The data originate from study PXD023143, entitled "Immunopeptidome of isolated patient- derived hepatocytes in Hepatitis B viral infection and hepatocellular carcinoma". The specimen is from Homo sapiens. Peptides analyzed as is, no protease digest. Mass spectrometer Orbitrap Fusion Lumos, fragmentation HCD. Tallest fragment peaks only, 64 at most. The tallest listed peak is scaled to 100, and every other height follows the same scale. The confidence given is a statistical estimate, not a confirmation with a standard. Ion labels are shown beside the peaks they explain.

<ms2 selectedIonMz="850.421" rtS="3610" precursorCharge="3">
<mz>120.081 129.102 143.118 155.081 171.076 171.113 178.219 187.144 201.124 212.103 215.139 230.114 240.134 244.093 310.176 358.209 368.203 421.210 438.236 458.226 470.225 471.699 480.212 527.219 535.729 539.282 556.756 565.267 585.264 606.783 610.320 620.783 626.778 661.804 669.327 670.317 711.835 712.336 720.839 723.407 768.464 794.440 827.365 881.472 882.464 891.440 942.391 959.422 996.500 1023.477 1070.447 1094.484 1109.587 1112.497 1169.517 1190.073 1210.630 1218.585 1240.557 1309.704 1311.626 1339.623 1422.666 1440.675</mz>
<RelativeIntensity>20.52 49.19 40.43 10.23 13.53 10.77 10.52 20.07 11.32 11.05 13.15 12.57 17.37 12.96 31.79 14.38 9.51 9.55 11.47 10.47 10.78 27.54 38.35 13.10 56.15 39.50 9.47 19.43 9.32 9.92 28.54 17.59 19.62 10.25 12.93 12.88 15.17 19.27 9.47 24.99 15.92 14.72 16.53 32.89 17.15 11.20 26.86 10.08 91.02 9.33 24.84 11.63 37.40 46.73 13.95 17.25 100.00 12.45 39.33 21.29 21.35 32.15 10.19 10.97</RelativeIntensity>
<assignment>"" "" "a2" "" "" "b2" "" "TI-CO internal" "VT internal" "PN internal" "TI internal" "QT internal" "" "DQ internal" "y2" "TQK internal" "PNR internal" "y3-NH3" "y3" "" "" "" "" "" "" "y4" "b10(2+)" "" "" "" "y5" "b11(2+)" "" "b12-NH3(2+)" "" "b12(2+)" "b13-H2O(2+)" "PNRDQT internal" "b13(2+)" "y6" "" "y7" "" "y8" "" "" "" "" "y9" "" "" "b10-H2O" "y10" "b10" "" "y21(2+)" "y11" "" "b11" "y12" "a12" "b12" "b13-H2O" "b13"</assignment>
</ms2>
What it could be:
  GLPNRDQTDDQVTIDSALATQKY (99%)
Calculated monoisotopic mass: 2548.2405 Da
Protein: Isocitrate dehydrogenase [NADP], mitochondrial (IDH2, P48735)
Position in protein: 85-107
Taxon: Homo sapiens
Neutral mass: 2548.241 Da
Residues whose order the peaks leave open: G1-L2, P3-D10, K22-Y23